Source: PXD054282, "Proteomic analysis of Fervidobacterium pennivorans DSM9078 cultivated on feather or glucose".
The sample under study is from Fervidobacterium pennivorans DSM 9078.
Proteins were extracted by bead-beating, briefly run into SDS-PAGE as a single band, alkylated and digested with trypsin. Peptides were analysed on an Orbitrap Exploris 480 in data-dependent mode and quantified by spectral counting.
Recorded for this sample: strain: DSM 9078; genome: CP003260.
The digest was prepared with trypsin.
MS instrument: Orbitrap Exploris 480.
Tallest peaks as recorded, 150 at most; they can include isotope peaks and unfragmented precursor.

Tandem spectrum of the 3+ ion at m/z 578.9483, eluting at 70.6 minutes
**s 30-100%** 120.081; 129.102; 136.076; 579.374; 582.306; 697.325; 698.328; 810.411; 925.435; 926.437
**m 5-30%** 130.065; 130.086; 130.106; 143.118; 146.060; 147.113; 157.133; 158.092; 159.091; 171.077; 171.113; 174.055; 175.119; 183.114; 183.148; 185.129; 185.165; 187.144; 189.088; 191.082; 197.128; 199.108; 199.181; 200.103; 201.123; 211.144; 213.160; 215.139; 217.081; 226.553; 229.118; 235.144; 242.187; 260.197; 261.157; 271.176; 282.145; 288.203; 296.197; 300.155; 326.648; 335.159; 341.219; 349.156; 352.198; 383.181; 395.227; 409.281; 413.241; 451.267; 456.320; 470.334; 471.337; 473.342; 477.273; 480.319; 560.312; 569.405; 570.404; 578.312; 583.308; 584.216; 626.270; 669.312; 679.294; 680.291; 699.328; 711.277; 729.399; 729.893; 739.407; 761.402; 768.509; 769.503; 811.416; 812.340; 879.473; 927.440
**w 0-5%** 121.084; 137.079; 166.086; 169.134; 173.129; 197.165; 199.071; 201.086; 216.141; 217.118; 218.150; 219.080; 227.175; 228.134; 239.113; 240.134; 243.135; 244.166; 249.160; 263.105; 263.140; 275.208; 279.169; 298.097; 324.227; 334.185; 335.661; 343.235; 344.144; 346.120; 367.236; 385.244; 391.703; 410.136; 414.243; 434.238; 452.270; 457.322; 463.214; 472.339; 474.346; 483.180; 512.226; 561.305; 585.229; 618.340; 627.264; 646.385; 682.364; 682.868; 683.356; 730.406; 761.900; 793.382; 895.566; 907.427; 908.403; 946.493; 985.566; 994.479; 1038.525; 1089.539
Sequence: ITHC[Carbamidomethyl]NALDIDMYLR
Probability correct: 0.99
Other possibilities: nothing close
PTMs: carbamidomethylation on C4; Calculated mass: 1733.8229 Da; Error: +0.1 ppm; Matched intensity: 34%; Bonds covered: 11 of 13; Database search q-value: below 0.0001; Protein's organism: Fervidobacterium pennivorans; Measured neutral mass: 1733.823 Da; Cleavage: one end was not made by the enzyme
Marked peaks:
136.076,imm. Y
137.079,imm. Y M+1
158.092,y1-NH3
175.119,y1
187.144,a2
197.128,b2-H2O
215.139,b2
216.141,b2 M+1
271.176,y2-NH3
288.203,y2
300.155,int(ALD)
334.185,b3-H2O
344.144,int(DID)
346.120,int(C[Carbamidomethyl]NA)
349.156,b6 2+
352.198,b3
410.136,int(DMY)
413.241,int(ALDI)
414.243,int(ALDI) M+1
434.238,y3-NH3
451.267,y3
452.270,y3 M+1
463.214,b8 2+
512.226,b4
582.306,y4
583.308,y4 M+1
626.270,b5
679.294,b6-H2O
680.291,b6-NH3
697.325,y5
698.328,y5 M+1
699.328,y5 M+2
793.382,y6-NH3
810.411,y6
811.416,y6 M+1
907.427,y7-H2O
908.403,b8-NH3
1038.525,y8